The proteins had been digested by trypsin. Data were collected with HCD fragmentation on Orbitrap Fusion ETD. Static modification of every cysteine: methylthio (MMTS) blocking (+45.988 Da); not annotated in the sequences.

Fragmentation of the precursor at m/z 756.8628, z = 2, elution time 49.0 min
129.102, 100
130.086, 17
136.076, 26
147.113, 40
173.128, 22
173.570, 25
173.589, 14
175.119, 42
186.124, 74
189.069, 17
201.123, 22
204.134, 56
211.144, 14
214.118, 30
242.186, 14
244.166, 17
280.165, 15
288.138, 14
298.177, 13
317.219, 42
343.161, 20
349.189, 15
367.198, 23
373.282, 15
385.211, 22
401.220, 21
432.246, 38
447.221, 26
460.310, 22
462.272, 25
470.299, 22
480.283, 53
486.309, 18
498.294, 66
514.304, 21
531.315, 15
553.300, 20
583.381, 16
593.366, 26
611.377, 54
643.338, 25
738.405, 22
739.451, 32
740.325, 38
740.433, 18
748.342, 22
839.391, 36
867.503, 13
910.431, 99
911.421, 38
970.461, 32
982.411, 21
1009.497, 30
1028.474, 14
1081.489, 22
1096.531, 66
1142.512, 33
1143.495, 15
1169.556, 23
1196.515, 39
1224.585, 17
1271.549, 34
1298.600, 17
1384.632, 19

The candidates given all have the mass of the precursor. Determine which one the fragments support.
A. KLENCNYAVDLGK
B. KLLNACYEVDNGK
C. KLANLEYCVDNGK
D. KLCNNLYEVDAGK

The answer is A.

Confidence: high, 99%
Identified fragments: 129.10 = y1-H2O | 130.09 = y1-NH3 | 136.08 = immonium Y | 147.11 = y1 | 186.12 = y2-H2O | 204.13 = y2 | 242.19 = b2 | 317.22 = y3 | 385.21 = int. VDLG | 432.25 = y4 | 531.32 = y5 | 748.34 = prec-NH3(2+) | 982.41 = b8 | 1028.47 = y9 | 1081.49 = b9 | 1142.51 = y10 | 1196.52 = b10 | 1271.55 = y11 | 1384.63 = y12